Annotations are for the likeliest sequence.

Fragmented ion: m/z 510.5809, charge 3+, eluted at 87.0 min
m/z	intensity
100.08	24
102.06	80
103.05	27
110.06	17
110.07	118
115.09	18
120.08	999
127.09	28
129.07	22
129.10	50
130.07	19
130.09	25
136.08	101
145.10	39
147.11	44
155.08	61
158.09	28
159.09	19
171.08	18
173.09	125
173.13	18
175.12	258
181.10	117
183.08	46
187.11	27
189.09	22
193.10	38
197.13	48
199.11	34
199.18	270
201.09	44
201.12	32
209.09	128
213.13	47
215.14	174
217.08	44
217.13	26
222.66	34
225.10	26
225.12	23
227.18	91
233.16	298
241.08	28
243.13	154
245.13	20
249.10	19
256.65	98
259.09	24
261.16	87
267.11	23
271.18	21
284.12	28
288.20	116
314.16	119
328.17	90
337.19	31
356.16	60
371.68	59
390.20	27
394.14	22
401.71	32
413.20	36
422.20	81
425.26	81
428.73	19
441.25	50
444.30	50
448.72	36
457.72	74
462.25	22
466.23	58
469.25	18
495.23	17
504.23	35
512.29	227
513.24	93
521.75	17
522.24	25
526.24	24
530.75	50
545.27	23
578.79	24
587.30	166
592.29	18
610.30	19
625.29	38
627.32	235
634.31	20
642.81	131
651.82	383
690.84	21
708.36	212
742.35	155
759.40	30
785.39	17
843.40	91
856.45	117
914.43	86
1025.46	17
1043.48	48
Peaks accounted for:
mz,ion
102.06,a(1)
110.07,H immonium
120.08,F immonium
145.10,internal AT-CO
155.08,internal AT-H2O
158.09,y(1)-NH3
173.09,internal AT
175.12,y(1)
183.08,internal EA-H2O
189.09,internal TD-CO
199.11,a(2)
201.09,internal EA
209.09,b(2)-H2O
213.13,y(3) 2+
215.14,internal LE-CO
217.08,internal TD
217.13,internal PF-CO
225.10,internal SH
225.12,internal LE-H2O
233.16,internal FL-CO
243.13,internal LE
245.13,internal PF
256.65,y(4) 2+
261.16,internal FL
271.18,y(2)-NH3
288.20,y(2)
314.16,y(5) 2+
356.16,b(3)-H2O
371.68,y(6) 2+
390.20,internal FLE
413.20,y(7)-H2O 2+
422.20,y(7) 2+
425.26,y(3)
448.72,y(8)-H2O 2+
457.72,y(8) 2+
469.25,b(4)-H2O
512.29,y(4)
513.24,y(9)-H2O 2+
522.24,y(9) 2+
578.79,y(10) 2+
610.30,y(5)-NH3
627.32,y(5)
742.35,y(6)
843.40,y(7)
914.43,y(8)
1025.46,y(9)-H2O
1043.48,y(9)
Possible identities:
1) EPFLEATDN[Deamidated]SHLR 0.99
PTMs: deamidation on N9; Elemental formula: C66H100N18O24; Mass error: +3.3 ppm; Intensity explained: 62%; Source protein: Squalene monooxygenase (SQLE, Q14534); Protein's organism: Homo sapiens; Measured neutral mass: 1528.721 Da; Order not shown by the fragments: E1-F3

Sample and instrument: The sample under study is from Homo sapiens. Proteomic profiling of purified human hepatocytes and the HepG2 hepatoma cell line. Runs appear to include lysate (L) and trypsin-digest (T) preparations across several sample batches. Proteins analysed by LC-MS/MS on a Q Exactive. The sample: method: Q Exactive, LC-MS/MS. The sample was digested using trypsin. The fragmentation method was HCD.